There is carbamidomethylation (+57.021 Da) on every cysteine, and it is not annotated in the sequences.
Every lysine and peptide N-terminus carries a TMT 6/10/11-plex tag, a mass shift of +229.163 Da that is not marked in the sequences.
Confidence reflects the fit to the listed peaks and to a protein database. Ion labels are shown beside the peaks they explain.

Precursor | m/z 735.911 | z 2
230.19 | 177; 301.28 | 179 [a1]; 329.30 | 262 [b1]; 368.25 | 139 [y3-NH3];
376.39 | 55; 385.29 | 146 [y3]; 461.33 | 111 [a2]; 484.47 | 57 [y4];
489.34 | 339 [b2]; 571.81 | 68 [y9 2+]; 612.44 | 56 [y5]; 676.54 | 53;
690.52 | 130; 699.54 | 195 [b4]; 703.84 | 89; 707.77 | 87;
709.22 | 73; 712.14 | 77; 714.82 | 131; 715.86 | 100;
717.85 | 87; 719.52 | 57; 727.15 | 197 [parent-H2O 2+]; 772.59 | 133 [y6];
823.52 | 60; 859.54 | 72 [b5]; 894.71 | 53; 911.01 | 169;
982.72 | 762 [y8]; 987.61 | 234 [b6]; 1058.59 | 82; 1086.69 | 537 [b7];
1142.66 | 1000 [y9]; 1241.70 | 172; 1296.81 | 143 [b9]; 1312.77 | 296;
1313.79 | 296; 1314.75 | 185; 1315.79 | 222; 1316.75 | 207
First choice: VCPICQVPIR
Reliability: 99%
Modifications: only the fixed ones
Molecular formula: C61[13C]4H112N17[15N]O16S2
Calculated monoisotopic mass: 1469.8050 Da
Share of listed intensity explained: 62%
Bond coverage: 7 of 9
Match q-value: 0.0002
Precursor neutral mass: 1469.807 Da
Residues whose order the peaks leave open: P3-I4, P8-I9

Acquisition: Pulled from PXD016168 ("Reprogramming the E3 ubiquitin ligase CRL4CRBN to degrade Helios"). Sample source (organism): Homo sapiens. Recorded for this sample: run type: fraction series; strain: Jurkat; material: cells; health: T-cell acute lymphoblastic leukemia cell line; time: 4 hours; tmt channels: vehicle (DMSO) x3, ALV1 1 µM, ALV2 1 µM; fraction: 20. Digested with trypsin. Mass spectrometer: Orbitrap Fusion Lumos. Fragmentation method: CID. Fragment m/z values are accurate only to about 0.5.